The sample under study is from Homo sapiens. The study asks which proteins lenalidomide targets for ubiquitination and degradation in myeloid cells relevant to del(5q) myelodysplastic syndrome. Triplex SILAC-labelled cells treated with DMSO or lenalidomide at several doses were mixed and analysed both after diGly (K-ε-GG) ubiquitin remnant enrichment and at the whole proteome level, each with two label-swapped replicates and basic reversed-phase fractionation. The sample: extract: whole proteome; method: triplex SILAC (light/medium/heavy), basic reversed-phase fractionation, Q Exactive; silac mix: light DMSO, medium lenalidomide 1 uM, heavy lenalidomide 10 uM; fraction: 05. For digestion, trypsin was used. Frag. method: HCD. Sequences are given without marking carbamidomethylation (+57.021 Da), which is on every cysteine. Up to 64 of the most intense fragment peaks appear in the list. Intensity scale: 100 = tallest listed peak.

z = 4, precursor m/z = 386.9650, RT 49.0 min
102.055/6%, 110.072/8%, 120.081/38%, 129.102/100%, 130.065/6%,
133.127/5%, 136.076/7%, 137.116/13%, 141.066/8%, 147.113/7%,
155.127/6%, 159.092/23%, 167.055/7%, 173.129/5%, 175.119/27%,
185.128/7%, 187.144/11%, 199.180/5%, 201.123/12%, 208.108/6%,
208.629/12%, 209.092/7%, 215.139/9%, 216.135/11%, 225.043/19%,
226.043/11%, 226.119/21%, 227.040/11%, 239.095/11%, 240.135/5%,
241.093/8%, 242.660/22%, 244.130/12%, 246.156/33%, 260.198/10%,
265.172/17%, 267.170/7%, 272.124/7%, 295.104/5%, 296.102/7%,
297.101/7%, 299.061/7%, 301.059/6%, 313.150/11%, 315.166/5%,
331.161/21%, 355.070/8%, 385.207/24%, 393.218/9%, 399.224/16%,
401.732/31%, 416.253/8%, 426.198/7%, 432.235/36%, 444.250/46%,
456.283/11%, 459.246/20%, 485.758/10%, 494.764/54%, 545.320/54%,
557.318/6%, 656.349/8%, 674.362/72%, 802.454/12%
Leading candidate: SKDLLADKELWAR (highly likely, 90%)
Modifications: none
Molecular formula: C69H113N19O21
Calculated monoisotopic mass: 1543.8358 Da
Error: -3.2 ppm
Intensity explained: 50%
Cleavages seen: 11 of 12
From protein: Unconventional prefoldin RPB5 interactor 1 (URI1, O94763)
Position in protein: 201-213
Peaks accounted for: y5 674.362, y8²⁺ 494.764, y4 545.320, b4 444.250, y3 432.235, y2 246.156, y6²⁺ 401.732, y1 175.119, imm. W 159.092, b3 331.161, y7²⁺ 459.246, y6 802.454, int(KD) 244.130, b2 216.135, b3-H2O 313.150, y8-H2O²⁺ 485.758, y6-NH3²⁺ 393.218, a4 416.253, y5-H2O 656.349, int(LA) 185.128, imm. E 102.055, y3-NH3²⁺ 208.108, int(ADK) 315.166